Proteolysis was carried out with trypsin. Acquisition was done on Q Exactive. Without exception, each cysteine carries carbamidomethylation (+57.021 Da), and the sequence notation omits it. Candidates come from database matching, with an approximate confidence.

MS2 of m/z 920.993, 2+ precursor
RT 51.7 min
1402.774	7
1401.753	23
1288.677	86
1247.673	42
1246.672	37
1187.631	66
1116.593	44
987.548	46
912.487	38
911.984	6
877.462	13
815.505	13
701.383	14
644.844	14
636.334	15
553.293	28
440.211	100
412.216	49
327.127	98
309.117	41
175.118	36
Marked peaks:
mz,ion
175.12,y1 +R
815.51,y7
987.55,y9 +GD
1116.59,y10 +E
1187.63,y11 +A
1288.68,y12 +T
644.84,y12++
1401.75,y13 +L
701.38,y13++
327.13,b3 +(pyro)-QSQ
440.21,b4 +I
553.29,b5 +L
309.12,b3-H2O
636.33,b6-H2O
412.22,a4
911.98,precursor-H2O++
Peptide candidates:
1. (pyro)-QSQILTAEGDKQSAILR (99%)
Modified residues: cyclisation to pyroglutamate on the N-terminus; Molecular formula: C78H133N23O28; Bond coverage: 8 of 16